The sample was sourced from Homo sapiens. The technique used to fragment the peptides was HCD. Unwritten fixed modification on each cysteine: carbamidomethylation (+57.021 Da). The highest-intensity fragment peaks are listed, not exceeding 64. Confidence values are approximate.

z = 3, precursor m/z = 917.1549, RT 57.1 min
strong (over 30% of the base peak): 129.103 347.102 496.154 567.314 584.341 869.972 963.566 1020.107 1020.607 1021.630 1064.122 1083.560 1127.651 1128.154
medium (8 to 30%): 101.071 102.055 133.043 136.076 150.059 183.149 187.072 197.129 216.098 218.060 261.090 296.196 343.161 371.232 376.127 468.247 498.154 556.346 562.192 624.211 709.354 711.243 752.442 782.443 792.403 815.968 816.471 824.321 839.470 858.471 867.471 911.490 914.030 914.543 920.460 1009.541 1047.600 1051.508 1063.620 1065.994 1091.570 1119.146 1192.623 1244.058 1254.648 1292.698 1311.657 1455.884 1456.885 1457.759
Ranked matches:
1) KIENVPTGPNNKPKLPVVISQCGEM (secure)
Modified residues: only the fixed ones
Calculated mass: 2748.4303 Da
Error: +4.6 ppm
Share of listed intensity explained: 63%
Taxon: Homo sapiens
Neutral mass: 2748.443 Da
Peak assignments: 101.071 -> Q immonium | 102.055 -> E immonium | 133.043 -> C(cam) immonium | 150.059 -> y1+ | 261.090 -> y2-H2O+ | 296.196 -> PVV internal | 343.161 -> ENV internal | 347.102 -> CGE internal | 371.232 -> b3+ | 376.127 -> SQC internal | 468.247 -> b4-NH3+ | 496.154 -> y4+ | 556.346 -> a5+ | 567.314 -> b5-NH3+ | 584.341 -> b5+ | 624.211 -> y5+ | 711.243 -> y6+ | 782.443 -> b7+ | 815.968 -> b15++ | 816.471 -> b15++ isotope | 824.321 -> y7+ | 839.470 -> b8+ | 914.030 -> b17++ | 963.566 -> b18++ | 1020.107 -> b19++ | 1020.607 -> b19++ isotope | 1063.620 -> b20++ | 1064.122 -> b20++ isotope | 1083.560 -> y20++ | 1119.146 -> b21-NH3++ | 1127.651 -> b21++ | 1128.154 -> b21++ isotope | 1254.648 -> y23++ | 1292.698 -> b12+ | 1457.759 -> y13+